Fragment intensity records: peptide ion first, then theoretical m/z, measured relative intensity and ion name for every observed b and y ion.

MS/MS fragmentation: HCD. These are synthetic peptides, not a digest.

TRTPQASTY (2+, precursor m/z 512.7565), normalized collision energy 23
m/z 182.081 | ab 85.0 | assignment y1
m/z 258.156 | ab 10.0 | assignment b2
m/z 283.129 | ab 97.0 | assignment y2
m/z 328.180 | ab 14.0 | assignment b6²⁺
m/z 359.204 | ab 10.0 | assignment b3
m/z 370.161 | ab 21.0 | assignment y3
m/z 371.696 | ab 12.0 | assignment b7²⁺
m/z 422.220 | ab 30.0 | assignment b8²⁺
m/z 441.198 | ab 8.0 | assignment y4
m/z 584.315 | ab 43.0 | assignment b5
m/z 655.352 | ab 80.0 | assignment b6
m/z 666.309 | ab 11.0 | assignment y6
m/z 742.384 | ab 100.0 | assignment b7
m/z 767.357 | ab 9.0 | assignment y7
m/z 843.432 | ab 89.0 | assignment b8

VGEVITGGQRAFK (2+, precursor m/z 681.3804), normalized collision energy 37
m/z 147.113 | ab 6.0 | assignment y1
m/z 157.097 | ab 27.0 | assignment b2
m/z 286.140 | ab 100.0 | assignment b3
m/z 294.181 | ab 3.0 | assignment y2
m/z 365.218 | ab 2.0 | assignment y3
m/z 382.214 | ab 1.0 | assignment y7²⁺
m/z 385.208 | ab 21.0 | assignment b4
m/z 432.738 | ab 6.0 | assignment y8²⁺
m/z 489.280 | ab 4.0 | assignment y9²⁺
m/z 521.319 | ab 2.0 | assignment y4
m/z 538.814 | ab 3.0 | assignment y10²⁺
m/z 631.846 | ab 2.0 | assignment y12²⁺
m/z 649.378 | ab 2.0 | assignment y5
m/z 706.399 | ab 7.0 | assignment y6
m/z 763.421 | ab 43.0 | assignment y7
m/z 864.469 | ab 91.0 | assignment y8
m/z 977.553 | ab 49.0 | assignment y9
m/z 997.543 | ab 2.0 | assignment b10
m/z 1076.621 | ab 10.0 | assignment y10
m/z 1205.664 | ab 1.0 | assignment y11
m/z 1262.685 | ab 4.0 | assignment y12

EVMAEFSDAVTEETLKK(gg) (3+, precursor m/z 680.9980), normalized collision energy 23
m/z 229.118 | ab 42.0 | assignment b2
m/z 261.156 | ab 22.0 | assignment y1
m/z 360.159 | ab 10.0 | assignment b3
m/z 389.251 | ab 19.0 | assignment y2
m/z 431.196 | ab 6.0 | assignment b4
m/z 481.761 | ab 18.0 | assignment y7²⁺
m/z 502.335 | ab 12.0 | assignment y3
m/z 531.295 | ab 4.0 | assignment y8²⁺
m/z 560.238 | ab 7.0 | assignment b5
m/z 566.814 | ab 5.0 | assignment y9²⁺
m/z 603.382 | ab 23.0 | assignment y4
m/z 624.328 | ab 10.0 | assignment y10²⁺
m/z 667.844 | ab 32.0 | assignment y11²⁺
m/z 707.307 | ab 3.0 | assignment b6
m/z 732.425 | ab 29.0 | assignment y5
m/z 741.378 | ab 100.0 | assignment y12²⁺
m/z 805.899 | ab 91.0 | assignment y13²⁺
m/z 841.418 | ab 95.0 | assignment y14²⁺
m/z 861.468 | ab 25.0 | assignment y6
m/z 906.938 | ab 93.0 | assignment y15²⁺
m/z 909.366 | ab 5.0 | assignment b8
m/z 956.472 | ab 2.0 | assignment y16²⁺
m/z 962.515 | ab 56.0 | assignment y7
m/z 980.403 | ab 14.0 | assignment b9
m/z 1061.584 | ab 10.0 | assignment y8
m/z 1079.471 | ab 6.0 | assignment b10
m/z 1132.621 | ab 5.0 | assignment y9
m/z 1180.519 | ab 1.0 | assignment b11
m/z 1247.648 | ab 4.0 | assignment y10
m/z 1334.680 | ab 4.0 | assignment y11

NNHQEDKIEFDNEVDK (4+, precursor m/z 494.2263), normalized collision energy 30
m/z 147.113 | ab 19.0 | assignment y1
m/z 262.140 | ab 31.0 | assignment y2
m/z 302.650 | ab 3.0 | assignment y5²⁺
m/z 361.208 | ab 25.0 | assignment y3
m/z 433.698 | ab 100.0 | assignment y7²⁺
m/z 490.233 | ab 64.0 | assignment b8²⁺
m/z 498.219 | ab 4.0 | assignment y8²⁺
m/z 554.761 | ab 57.0 | assignment y9²⁺
m/z 604.294 | ab 26.0 | assignment y5
m/z 628.289 | ab 11.0 | assignment b10²⁺
m/z 676.322 | ab 2.0 | assignment y11²⁺
m/z 685.802 | ab 8.0 | assignment b11²⁺
m/z 719.321 | ab 22.0 | assignment y6
m/z 738.280 | ab 3.0 | assignment b6
m/z 742.824 | ab 4.0 | assignment b12²⁺
m/z 866.389 | ab 30.0 | assignment y7
m/z 979.459 | ab 5.0 | assignment b8
m/z 995.432 | ab 2.0 | assignment y8
m/z 1108.516 | ab 3.0 | assignment y9

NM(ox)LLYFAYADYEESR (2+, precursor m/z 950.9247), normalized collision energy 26
m/z 175.119 | ab 2.0 | assignment y1
m/z 262.086 | ab 85.0 | assignment b2
m/z 262.151 | ab 7.0 | assignment y2
m/z 375.170 | ab 100.0 | assignment b3
m/z 391.194 | ab 5.0 | assignment y3
m/z 488.254 | ab 57.0 | assignment b4
m/z 520.236 | ab 5.0 | assignment y4
m/z 651.317 | ab 18.0 | assignment b5
m/z 683.299 | ab 17.0 | assignment y5
m/z 798.326 | ab 20.0 | assignment y6
m/z 869.364 | ab 36.0 | assignment y7
m/z 1032.427 | ab 58.0 | assignment y8
m/z 1103.464 | ab 64.0 | assignment y9
m/z 1250.532 | ab 87.0 | assignment y10
m/z 1413.596 | ab 81.0 | assignment y11
m/z 1526.680 | ab 23.0 | assignment y12
m/z 1639.764 | ab 12.0 | assignment y13

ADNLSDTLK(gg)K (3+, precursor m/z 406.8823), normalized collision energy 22
m/z 147.113 | ab 19.0 | assignment y1
m/z 187.071 | ab 58.0 | assignment b2
m/z 251.671 | ab 5.0 | assignment y3²⁺
m/z 301.114 | ab 34.0 | assignment b3
m/z 302.195 | ab 13.0 | assignment y4²⁺
m/z 359.708 | ab 4.0 | assignment y5²⁺
m/z 389.251 | ab 42.0 | assignment y2
m/z 403.224 | ab 31.0 | assignment y6²⁺
m/z 414.198 | ab 12.0 | assignment b4
m/z 459.766 | ab 31.0 | assignment y7²⁺
m/z 502.335 | ab 33.0 | assignment y3
m/z 516.788 | ab 26.0 | assignment y8²⁺
m/z 574.301 | ab 21.0 | assignment y9²⁺
m/z 603.382 | ab 31.0 | assignment y4
m/z 616.257 | ab 6.0 | assignment b6
m/z 717.305 | ab 7.0 | assignment b7
m/z 718.409 | ab 36.0 | assignment y5
m/z 805.441 | ab 100.0 | assignment y6
m/z 918.525 | ab 8.0 | assignment y7

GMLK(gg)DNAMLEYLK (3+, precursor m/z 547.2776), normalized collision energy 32
m/z 147.113 | ab 23.0 | assignment y1
m/z 189.069 | ab 21.0 | assignment b2
m/z 260.197 | ab 23.0 | assignment y2
m/z 302.153 | ab 5.0 | assignment b3
m/z 333.197 | ab 4.0 | assignment y5²⁺
m/z 398.717 | ab 3.0 | assignment y6²⁺
m/z 422.703 | ab 2.0 | assignment b7²⁺
m/z 423.260 | ab 35.0 | assignment y3
m/z 544.291 | ab 5.0 | assignment b4
m/z 552.303 | ab 49.0 | assignment y4
m/z 659.318 | ab 5.0 | assignment b5
m/z 665.387 | ab 100.0 | assignment y5
m/z 669.840 | ab 17.0 | assignment y10²⁺
m/z 726.382 | ab 17.0 | assignment y11²⁺
m/z 773.361 | ab 5.0 | assignment b6
m/z 796.427 | ab 54.0 | assignment y6
m/z 844.398 | ab 20.0 | assignment b7
m/z 867.464 | ab 13.0 | assignment y7
m/z 975.439 | ab 4.0 | assignment b8
m/z 981.507 | ab 10.0 | assignment y8
m/z 1096.534 | ab 20.0 | assignment y9
m/z 1338.672 | ab 1.0 | assignment y10

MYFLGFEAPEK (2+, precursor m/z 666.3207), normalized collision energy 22
m/z 147.113 | ab 3.0 | assignment y1
m/z 295.111 | ab 78.0 | assignment b2
m/z 373.208 | ab 22.0 | assignment y3
m/z 442.180 | ab 76.0 | assignment b3
m/z 444.245 | ab 15.0 | assignment y4
m/z 519.269 | ab 16.0 | assignment y9²⁺
m/z 555.264 | ab 16.0 | assignment b4
m/z 573.288 | ab 12.0 | assignment y5
m/z 600.800 | ab 5.0 | assignment y10²⁺
m/z 612.285 | ab 5.0 | assignment b5
m/z 720.356 | ab 17.0 | assignment y6
m/z 759.353 | ab 4.0 | assignment b6
m/z 777.378 | ab 100.0 | assignment y7
m/z 888.396 | ab 3.0 | assignment b7
m/z 890.462 | ab 41.0 | assignment y8
m/z 959.433 | ab 4.0 | assignment b8
m/z 1037.530 | ab 61.0 | assignment y9
m/z 1200.594 | ab 8.0 | assignment y10

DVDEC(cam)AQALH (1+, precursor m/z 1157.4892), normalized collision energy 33
m/z 156.077 | ab 100.0 | assignment y1
m/z 215.103 | ab 9.0 | assignment b2
m/z 269.161 | ab 39.0 | assignment y2
m/z 330.130 | ab 19.0 | assignment b3
m/z 340.198 | ab 33.0 | assignment y3
m/z 459.172 | ab 30.0 | assignment b4
m/z 468.257 | ab 14.0 | assignment y4
m/z 539.294 | ab 19.0 | assignment y5
m/z 619.203 | ab 29.0 | assignment b5
m/z 690.240 | ab 29.0 | assignment b6
m/z 699.324 | ab 18.0 | assignment y6
m/z 818.299 | ab 25.0 | assignment b7
m/z 828.367 | ab 8.0 | assignment y7
m/z 889.336 | ab 50.0 | assignment b8

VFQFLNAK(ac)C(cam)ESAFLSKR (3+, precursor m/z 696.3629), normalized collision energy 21
m/z 247.144 | ab 32.0 | assignment b2
m/z 375.203 | ab 24.0 | assignment b3
m/z 522.271 | ab 6.0 | assignment b4
m/z 549.274 | ab 2.0 | assignment y9²⁺
m/z 634.327 | ab 6.0 | assignment y10²⁺
m/z 635.355 | ab 7.0 | assignment b5
m/z 669.845 | ab 8.0 | assignment y11²⁺
m/z 726.867 | ab 38.0 | assignment y12²⁺
m/z 783.409 | ab 37.0 | assignment y13²⁺
m/z 808.468 | ab 1.0 | assignment y7
m/z 856.943 | ab 92.0 | assignment y14²⁺
m/z 920.972 | ab 100.0 | assignment y15²⁺
m/z 994.507 | ab 12.0 | assignment y16²⁺

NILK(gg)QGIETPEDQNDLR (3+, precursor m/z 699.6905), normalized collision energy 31
m/z 175.119 | ab 8.0 | assignment y1
m/z 228.134 | ab 36.0 | assignment b2
m/z 288.203 | ab 40.0 | assignment y2
m/z 341.218 | ab 10.0 | assignment b3
m/z 403.230 | ab 3.0 | assignment y3
m/z 493.731 | ab 56.0 | assignment y8²⁺
m/z 517.273 | ab 9.0 | assignment y4
m/z 544.254 | ab 12.0 | assignment y9²⁺
m/z 556.309 | ab 1.0 | assignment b9²⁺
m/z 583.356 | ab 2.0 | assignment b4
m/z 645.331 | ab 22.0 | assignment y5
m/z 711.415 | ab 3.0 | assignment b5
m/z 760.358 | ab 28.0 | assignment y6
m/z 768.436 | ab 3.0 | assignment b6
m/z 878.927 | ab 9.0 | assignment y14²⁺
m/z 881.520 | ab 3.0 | assignment b7
m/z 889.401 | ab 19.0 | assignment y7
m/z 935.469 | ab 10.0 | assignment y15²⁺
m/z 986.454 | ab 100.0 | assignment y8
m/z 1010.563 | ab 4.0 | assignment b8
m/z 1087.501 | ab 20.0 | assignment y9
m/z 1216.544 | ab 16.0 | assignment y10
m/z 1329.628 | ab 1.0 | assignment y11
m/z 1386.650 | ab 8.0 | assignment y12
m/z 1514.708 | ab 5.0 | assignment y13

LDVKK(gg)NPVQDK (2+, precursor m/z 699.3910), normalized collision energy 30
m/z 147.113 | ab 8.0 | assignment y1
m/z 229.118 | ab 14.0 | assignment b2
m/z 262.140 | ab 18.0 | assignment y2
m/z 390.198 | ab 22.0 | assignment y3
m/z 535.801 | ab 21.0 | assignment y8²⁺
m/z 585.336 | ab 100.0 | assignment y9²⁺
m/z 586.320 | ab 34.0 | assignment y5
m/z 642.849 | ab 17.0 | assignment y10²⁺
m/z 698.420 | ab 12.0 | assignment b5
m/z 700.362 | ab 26.0 | assignment y6
m/z 812.462 | ab 29.0 | assignment b6
m/z 942.500 | ab 26.0 | assignment y7
m/z 1008.584 | ab 13.0 | assignment b8
m/z 1070.595 | ab 12.0 | assignment y8